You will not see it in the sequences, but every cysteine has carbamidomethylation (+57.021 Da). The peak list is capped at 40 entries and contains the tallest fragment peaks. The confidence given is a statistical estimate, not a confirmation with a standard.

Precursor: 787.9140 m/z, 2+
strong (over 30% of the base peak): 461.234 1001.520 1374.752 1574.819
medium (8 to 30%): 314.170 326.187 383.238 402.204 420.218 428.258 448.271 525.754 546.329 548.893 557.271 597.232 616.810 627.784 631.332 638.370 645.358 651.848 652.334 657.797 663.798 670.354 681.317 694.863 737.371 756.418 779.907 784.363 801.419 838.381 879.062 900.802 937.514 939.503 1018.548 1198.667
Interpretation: EALFLAM(+15.99)LLHDTGK
Certainty: near certain, 99%
PTMs: oxidation on M7 | Mass error: -2.5 ppm | Share of listed intensity explained: 52% | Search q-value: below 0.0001 | Protein: Bifunctional uridylyltransferase/uridylyl-removing enzyme (glnD, B8GWX0) | Position in protein: 533-546 | Protein's organism: Caulobacter vibrioides
Peaks accounted for: y5 = 557.27 | y6 +L = 670.35 | y9 +AM(+15.99)L = 1001.52 | y11²⁺ +FL = 631.33 | y12 +L = 1374.75 | b3 +EAL = 314.17 | b4 +F = 461.23 | b6 +LA = 645.36 | b9 +M(+15.99)LL = 1018.55 | y4-H2O = 402.20 | y6-H2O = 652.33 | y9-CH4SO = 937.51 | precursor = 1574.82

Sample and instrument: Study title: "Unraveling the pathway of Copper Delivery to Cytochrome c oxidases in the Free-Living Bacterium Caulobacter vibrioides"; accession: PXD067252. Source organism: Caulobacter vibrioides NA1000. Proteins were cut into peptides with trypsin. Mass spectrometer used: timsTOF Pro.